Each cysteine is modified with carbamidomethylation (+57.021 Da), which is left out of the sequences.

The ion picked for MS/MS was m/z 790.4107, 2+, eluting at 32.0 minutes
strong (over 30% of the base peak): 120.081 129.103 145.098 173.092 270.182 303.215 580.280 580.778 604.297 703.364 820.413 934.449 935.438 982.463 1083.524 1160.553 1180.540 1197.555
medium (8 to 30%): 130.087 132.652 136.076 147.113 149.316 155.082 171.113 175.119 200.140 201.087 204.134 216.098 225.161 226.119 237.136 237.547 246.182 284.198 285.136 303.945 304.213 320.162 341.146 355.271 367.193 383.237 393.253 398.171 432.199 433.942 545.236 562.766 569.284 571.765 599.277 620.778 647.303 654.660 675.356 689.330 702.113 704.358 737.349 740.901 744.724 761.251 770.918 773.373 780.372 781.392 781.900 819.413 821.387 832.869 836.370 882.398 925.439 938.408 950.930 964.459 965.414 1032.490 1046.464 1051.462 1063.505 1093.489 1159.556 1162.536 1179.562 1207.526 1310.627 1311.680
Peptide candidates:
- VGLLNTGSYYEHVK (prob. 99%)
PTMs: none
Elemental formula: C72H110N18O22
Theoretical neutral mass: 1578.8042 Da
Error: +1.7 ppm
Backbone bonds with an ion: 9 of 13
Measured neutral mass: 1578.807 Da
Specificity: one end was not made by the enzyme
Residues the ladder does not order: V1-L3, S8-Y9, Y10-E11
Peaks accounted for: 147.11 (y1) | 246.18 (y2) | 383.24 (y3) | 675.36 (y5) | 925.44 (y7) | 982.46 (y8) | 1083.52 (y9) | 599.28 (y10++) | 1310.63 (y11) | 270.18 (b3) | 1197.56 (b11) | 130.09 (y1-NH3) | 820.41 (y6-H2O) | 821.39 (y6-NH3) | 964.46 (y8-H2O) | 647.30 (y11-NH3++) | 703.36 (y12-H2O++) | 1179.56 (b11-H2O) | 1180.54 (b11-NH3) | 129.10 (a2) | 781.39 (prec-H2O++) | 781.90 (prec-NH3++) | 284.20 (internal GLL) | 136.08 (immonium Y)

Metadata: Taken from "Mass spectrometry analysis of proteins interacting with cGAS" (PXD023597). Sampled organism(s): Homo sapiens. The sample: strain: HEK293A; material: cell lysate immunoprecipitate; extract: S-protein agarose pull-down, SDS-PAGE gel slices, trypsin digest. Cleaved with trypsin. Run on LTQ Orbitrap Elite, fragmented with HCD.